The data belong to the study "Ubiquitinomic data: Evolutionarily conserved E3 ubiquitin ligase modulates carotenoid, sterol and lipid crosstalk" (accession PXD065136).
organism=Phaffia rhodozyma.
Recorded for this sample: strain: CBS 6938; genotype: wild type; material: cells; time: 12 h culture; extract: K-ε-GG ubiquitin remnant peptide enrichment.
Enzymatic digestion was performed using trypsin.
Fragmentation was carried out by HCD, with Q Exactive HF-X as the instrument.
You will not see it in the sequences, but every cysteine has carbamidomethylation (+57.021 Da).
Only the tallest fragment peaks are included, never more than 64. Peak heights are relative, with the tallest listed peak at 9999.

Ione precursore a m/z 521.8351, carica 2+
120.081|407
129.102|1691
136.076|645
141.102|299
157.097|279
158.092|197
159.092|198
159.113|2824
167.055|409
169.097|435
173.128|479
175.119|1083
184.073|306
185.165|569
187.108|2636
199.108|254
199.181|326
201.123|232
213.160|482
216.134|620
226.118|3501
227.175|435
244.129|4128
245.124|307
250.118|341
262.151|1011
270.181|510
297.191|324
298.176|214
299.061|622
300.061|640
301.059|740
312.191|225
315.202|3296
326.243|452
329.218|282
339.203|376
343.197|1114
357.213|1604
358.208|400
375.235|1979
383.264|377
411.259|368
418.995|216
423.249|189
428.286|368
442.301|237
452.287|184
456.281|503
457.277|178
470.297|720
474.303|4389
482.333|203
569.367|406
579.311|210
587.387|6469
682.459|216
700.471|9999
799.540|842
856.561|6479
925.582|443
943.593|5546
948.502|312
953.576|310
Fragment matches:
int(GV-CO)	129.102
int(GV)	157.097
y1-NH3	158.092
a2	159.113
b2-H2O	169.097
int(LS-CO)	173.128
y1	175.119
int(VL-CO)	185.165
b2	187.108
int(LL-CO)	199.181
int(LS)	201.123
int(VL)	213.160
a3	216.134
b3-H2O	226.118
int(LL)	227.175
b3	244.129
y2-NH3	245.124
y2	262.151
int(GVL)	270.181
a4	315.202
int(VLL)	326.243
b4	343.197
int(SGVL)	357.213
y3-NH3	358.208
y3	375.235
int(GVLL)	383.264
a5	428.286
b5	456.281
y4-NH3	457.277
y4	474.303
b6	569.367
y5	587.387
y6-H2O	682.459
y6	700.471
y7	799.540
y8	856.561
y9-H2O	925.582
y9	943.593
Peptide candidates:
1. VSGVLLVLSR (confidence 99%)
Mods: none
Calculated mass: 1041.6546 Da
Backbone bonds with an ion: 9 of 9
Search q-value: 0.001
Taxon: Phaffia rhodozyma
Neutral mass: 1041.656 Da
Residues the ladder does not order: none